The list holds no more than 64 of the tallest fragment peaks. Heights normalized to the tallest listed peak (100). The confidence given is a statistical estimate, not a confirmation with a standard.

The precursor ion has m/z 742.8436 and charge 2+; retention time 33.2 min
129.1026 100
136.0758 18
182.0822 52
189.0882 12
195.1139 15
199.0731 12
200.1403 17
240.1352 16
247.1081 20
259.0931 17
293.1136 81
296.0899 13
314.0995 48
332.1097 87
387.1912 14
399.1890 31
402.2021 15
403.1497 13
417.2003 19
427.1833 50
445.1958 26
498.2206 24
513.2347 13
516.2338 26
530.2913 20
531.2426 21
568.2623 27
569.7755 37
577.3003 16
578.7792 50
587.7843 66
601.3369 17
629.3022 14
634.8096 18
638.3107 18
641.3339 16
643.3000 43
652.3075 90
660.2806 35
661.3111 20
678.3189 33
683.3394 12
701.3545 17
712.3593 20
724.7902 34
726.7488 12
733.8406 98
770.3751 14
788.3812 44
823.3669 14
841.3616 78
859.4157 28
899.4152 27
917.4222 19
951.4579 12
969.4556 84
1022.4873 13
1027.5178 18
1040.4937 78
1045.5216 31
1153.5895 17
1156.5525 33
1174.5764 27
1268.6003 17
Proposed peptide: ESDLAKGSEKEEY (prob. 99%)
Modified residues: none
Molecular formula: C62H97N15O27
Precursor error: +3.2 ppm
Protein: Small cell adhesion glycoprotein (SMAGP, Q0VAQ4)
Organism: Homo sapiens
Precursor neutral mass: 1483.673 Da
Residues whose order the peaks leave open: none
Matched peaks:
129.1026 100 n/a
136.0758 18 immonium Y
182.0822 52 y1
189.0882 12 a2
195.1139 15 n/a
199.0731 12 b2-H2O
200.1403 17 int AK
240.1352 16 n/a
247.1081 20 n/a
259.0931 17 int EE
293.1136 81 y2-H2O
296.0899 13 n/a
314.0995 48 b3-H2O
332.1097 87 b3
387.1912 14 int EKE
399.1890 31 n/a
402.2021 15 int KGSE
403.1497 13 n/a
417.2003 19 a4
427.1833 50 b4-H2O
445.1958 26 b4
498.2206 24 b5-H2O
513.2347 13 n/a
516.2338 26 b5
530.2913 20 n/a
531.2426 21 n/a
568.2623 27 y4
569.7755 37 n/a
577.3003 16 y10 2+
578.7792 50 b11-H2O 2+
587.7843 66 b11 2+
601.3369 17 n/a
629.3022 14 n/a
634.8096 18 y11 2+
638.3107 18 n/a
641.3339 16 n/a
643.3000 43 b12-H2O 2+
652.3075 90 b12 2+
660.2806 35 n/a
661.3111 20 n/a
678.3189 33 y12 2+
683.3394 12 b7-H2O
701.3545 17 b7
712.3593 20 n/a
724.7902 34 n/a
726.7488 12 n/a
733.8406 98 parent-H2O 2+
770.3751 14 b8-H2O
788.3812 44 b8
823.3669 14 n/a
841.3616 78 y7
859.4157 28 n/a
899.4152 27 b9-H2O
917.4222 19 b9
951.4579 12 y8-H2O
969.4556 84 y8
1022.4873 13 y9-H2O
1027.5178 18 b10-H2O
1040.4937 78 y9
1045.5216 31 b10
1153.5895 17 y10
1156.5525 33 b11-H2O
1174.5764 27 b11
1268.6003 17 y11

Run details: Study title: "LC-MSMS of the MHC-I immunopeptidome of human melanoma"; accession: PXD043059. The sample under study is from Homo sapiens. The sample: extract: MHC class I immunoprecipitated peptides. The peptides under study were measured in the absence of a protease digestion step. Mass spectrometer used: orbitrap.